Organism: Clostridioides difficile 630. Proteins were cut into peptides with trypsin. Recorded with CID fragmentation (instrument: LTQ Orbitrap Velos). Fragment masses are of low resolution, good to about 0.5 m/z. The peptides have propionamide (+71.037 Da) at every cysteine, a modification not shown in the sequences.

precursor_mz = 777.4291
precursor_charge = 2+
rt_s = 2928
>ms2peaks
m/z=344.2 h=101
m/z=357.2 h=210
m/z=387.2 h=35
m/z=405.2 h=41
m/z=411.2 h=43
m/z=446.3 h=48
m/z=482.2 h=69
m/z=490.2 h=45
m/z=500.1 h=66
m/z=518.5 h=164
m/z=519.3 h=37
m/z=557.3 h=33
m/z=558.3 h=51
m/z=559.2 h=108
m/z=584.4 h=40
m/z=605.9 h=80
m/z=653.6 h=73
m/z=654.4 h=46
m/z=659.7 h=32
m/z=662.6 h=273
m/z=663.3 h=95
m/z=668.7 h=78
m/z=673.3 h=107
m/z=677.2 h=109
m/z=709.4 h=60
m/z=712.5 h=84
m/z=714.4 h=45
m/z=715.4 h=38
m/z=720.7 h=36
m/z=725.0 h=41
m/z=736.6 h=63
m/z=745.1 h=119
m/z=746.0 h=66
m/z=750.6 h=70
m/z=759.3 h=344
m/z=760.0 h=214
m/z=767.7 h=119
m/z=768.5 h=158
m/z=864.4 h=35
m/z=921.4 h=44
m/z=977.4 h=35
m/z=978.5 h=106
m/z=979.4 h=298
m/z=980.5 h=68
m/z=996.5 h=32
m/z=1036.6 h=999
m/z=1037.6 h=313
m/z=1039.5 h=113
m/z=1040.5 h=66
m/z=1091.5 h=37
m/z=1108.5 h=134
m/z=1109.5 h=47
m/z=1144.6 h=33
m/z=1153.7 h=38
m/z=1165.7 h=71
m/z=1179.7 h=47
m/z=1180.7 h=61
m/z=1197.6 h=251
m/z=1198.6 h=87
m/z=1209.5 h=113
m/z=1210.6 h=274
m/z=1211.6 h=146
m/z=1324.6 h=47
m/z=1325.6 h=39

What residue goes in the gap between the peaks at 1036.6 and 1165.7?
For a gap of 129.1, the match is glutamate (E), with residue mass 129.0.

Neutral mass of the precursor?
The m/z less the proton mass (1.00728), all multiplied by 2, is 1552.844 Da.

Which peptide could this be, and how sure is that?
{"ISSTEPNLQNIPIK": "99%"}

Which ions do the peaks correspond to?
357.2 [y(3)], 490.2 [a(5)], 584.4 [y(5)], 712.5 [y(6)], 768.5 [precursor-H2O 2+], 1036.6 [y(9)], 1037.6 [y(9) M+1], 1165.7 [y(10)], 1179.7 [b(11)-H2O], 1180.7 [b(11)-NH3], 1197.6 [b(11)], 1198.6 [b(11) M+1]